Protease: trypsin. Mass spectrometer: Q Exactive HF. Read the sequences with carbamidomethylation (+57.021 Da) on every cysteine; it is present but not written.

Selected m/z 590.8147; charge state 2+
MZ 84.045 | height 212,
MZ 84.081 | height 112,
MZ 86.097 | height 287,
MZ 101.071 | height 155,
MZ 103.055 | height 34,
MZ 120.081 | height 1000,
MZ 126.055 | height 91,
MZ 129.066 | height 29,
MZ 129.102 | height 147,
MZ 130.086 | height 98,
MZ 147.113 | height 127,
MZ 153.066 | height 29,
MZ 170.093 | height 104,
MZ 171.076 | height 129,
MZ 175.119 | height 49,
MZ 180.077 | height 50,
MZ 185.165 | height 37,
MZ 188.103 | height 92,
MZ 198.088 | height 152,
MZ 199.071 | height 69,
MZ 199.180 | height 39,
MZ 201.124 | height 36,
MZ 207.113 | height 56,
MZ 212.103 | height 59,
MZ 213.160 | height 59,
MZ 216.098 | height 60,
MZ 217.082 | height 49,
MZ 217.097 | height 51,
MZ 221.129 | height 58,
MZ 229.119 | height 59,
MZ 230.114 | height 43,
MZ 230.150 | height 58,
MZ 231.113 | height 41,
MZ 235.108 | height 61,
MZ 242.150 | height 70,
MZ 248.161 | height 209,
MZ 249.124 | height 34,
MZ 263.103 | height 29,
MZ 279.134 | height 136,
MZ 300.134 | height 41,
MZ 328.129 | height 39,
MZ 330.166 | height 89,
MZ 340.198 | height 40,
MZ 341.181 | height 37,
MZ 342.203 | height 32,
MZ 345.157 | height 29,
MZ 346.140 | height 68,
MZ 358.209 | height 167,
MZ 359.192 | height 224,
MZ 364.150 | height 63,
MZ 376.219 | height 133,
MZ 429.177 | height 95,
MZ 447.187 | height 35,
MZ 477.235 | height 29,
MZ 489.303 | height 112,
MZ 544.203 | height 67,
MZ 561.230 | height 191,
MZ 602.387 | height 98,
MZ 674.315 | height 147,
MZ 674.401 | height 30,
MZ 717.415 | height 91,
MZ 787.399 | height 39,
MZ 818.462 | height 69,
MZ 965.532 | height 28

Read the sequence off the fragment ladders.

A neutral mass of 1179.615 Da follows from the precursor at m/z 590.8147 with charge 2+.

y series | from C-terminus | start H2O + H+ (19.018):
y1 147.113: +128.095 = K
y2 248.161: +101.048 = T
y3 376.219: +128.058 = Q
y4 489.303: +113.084 = L/I
y5 602.387: +113.084 = L/I
y6 717.415: +115.028 = D
y7 818.462: +101.047 = T
y8 965.532: +147.070 = F
Remaining mass between the last y ion and MH+: 215.09 = a mass that would fit N + T, or Q + S

Combined: <215.09>FTDLLQTK. These steps give only the mass of each gap. Leu and Ile weigh the same, so both are written L.

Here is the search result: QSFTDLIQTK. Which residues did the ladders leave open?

215.09: QS, 215.091 by calculation
The peptide's calculated mass is 1179.614 Da.

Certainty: 99%
Peak labels: 147.11 [y1 +K] | 248.16 [y2 +T] | 376.22 [y3 +Q] | 489.30 [y4 +I] | 602.39 [y5 +L] | 717.42 [y6 +D] | 818.46 [y7 +T] | 965.53 [y8 +F] | 216.10 [b2 +QS] | 129.10 [y1-H2O] | 130.09 [y1-NH3] | 230.15 [y2-H2O] | 358.21 [y3-H2O] | 359.19 [y3-NH3] | 198.09 [b2-H2O] | 199.07 [b2-NH3] | 345.16 [b3-H2O] | 346.14 [b3-NH3] | 447.19 [b4-NH3] | 561.23 [b5-H2O] | 674.32 [b6-H2O] | 787.40 [b7-H2O] | 101.07 [a1] | 188.10 [a2] | 201.12 [int DL-CO] | 207.11 [int SF-CO] | 212.10 [int QT-H2O] | 217.08 [int TD] | 217.10 [int SF-H2O] | 221.13 [int FT-CO] | 229.12 [int DL] | 230.11 [int QT] | 231.11 [int FT-H2O] | 235.11 [int SF] | 242.15 [int IQ] | 249.12 [int FT] | 330.17 [int TDL] | 342.20 [int DLI] | 364.15 [int FTD] | 477.24 [int FTDL] | 84.05 [Imm-Q-NH3] | 84.08 [Imm-K-NH3] | 86.10 [Imm-L/I] | 120.08 [Imm-F]